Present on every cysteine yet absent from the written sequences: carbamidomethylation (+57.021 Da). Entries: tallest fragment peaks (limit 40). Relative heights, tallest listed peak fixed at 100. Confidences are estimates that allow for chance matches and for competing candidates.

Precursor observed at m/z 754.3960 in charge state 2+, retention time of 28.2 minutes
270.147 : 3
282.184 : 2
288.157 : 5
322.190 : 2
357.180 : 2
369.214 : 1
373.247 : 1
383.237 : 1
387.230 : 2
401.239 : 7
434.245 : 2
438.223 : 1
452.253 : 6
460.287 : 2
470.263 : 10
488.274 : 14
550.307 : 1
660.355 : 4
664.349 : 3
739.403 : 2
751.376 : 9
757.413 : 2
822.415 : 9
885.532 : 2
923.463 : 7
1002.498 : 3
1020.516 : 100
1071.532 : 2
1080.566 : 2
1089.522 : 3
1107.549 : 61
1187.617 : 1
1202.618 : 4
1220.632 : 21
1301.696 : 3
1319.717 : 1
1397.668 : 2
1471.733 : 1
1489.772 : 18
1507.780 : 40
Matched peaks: 322.190 y2+ | 550.307 y4+ | 664.349 y5+ | 751.376 y6+ | 822.415 y7+ | 923.463 y8+ | 1020.516 y9+ | 1107.549 y10+ | 1220.632 y11+ | 660.355 y12++ | 288.157 b3+ | 401.239 b4+ | 488.274 b5+ | 757.413 b8+ | 1002.498 y9-H2O+ | 1202.618 y11-H2O+ | 1301.696 y12-H2O+ | 270.147 b3-H2O+ | 470.263 b5-H2O+ | 739.403 b8-H2O+ | 373.247 a4+ | 1507.780 precursor+ | 357.180 internal SPTA
Hits: {"TSVLSPTASNIDFR": "confident, 99%"}
Molecular formula: C65H106N18O23
Precursor error: +6.4 ppm
Backbone bonds with an ion: 10 of 13
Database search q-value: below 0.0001
Measured neutral mass: 1506.777 Da

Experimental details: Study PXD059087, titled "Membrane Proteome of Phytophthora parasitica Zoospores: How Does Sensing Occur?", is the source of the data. Taxonomy: Phytophthora nicotianae. Sample details: material: zoospore flagella membrane fraction; time: zoospore stage; medium: V8 liquid medium, then 2% water agar for 7 days, zoospores released in water; extract: membrane-enriched (Mem-PER), SDS-PAGE gel band in-gel tryptic digest. Digestion: trypsin. The mass spectrometer was timsTOF Pro.